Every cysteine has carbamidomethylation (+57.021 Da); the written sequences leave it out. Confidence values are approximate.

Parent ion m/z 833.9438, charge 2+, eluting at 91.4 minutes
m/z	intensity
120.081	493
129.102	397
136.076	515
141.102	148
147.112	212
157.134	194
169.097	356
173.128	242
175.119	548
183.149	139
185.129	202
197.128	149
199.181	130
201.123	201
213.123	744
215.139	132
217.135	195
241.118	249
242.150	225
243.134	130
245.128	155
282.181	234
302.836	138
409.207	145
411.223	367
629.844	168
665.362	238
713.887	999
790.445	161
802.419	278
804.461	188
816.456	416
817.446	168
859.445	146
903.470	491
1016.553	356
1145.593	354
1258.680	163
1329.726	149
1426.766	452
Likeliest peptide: [Delta:H(2)C(2)]-DVPALEITHTFLER 0.80
Fragment assignments: imm F at 120.081; internal PA-CO at 141.102; internal AL-CO at 157.134; internal PA at 169.097; y1 at 175.119; internal AL at 185.129; internal VP at 197.128; a2 at 213.123; internal IT at 215.139; b2 at 241.118; internal LE at 243.134; internal PAL at 282.181; b4 at 409.207; internal PALE at 411.223; y10^2 at 629.844; y5 at 665.362; y12^2 at 713.887; y6 at 802.419; y7 at 903.470; y8 at 1016.553; y9 at 1145.593; y10 at 1258.680; y11 at 1329.726; y12 at 1426.766

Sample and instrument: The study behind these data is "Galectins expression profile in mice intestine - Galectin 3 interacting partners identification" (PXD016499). The sample was sourced from Mus musculus. Conditions of this sample: strain: C57BL/6; material: jejunum enterocytes. Enzyme used for proteolysis: trypsin. MS2 fragmentation method: HCD.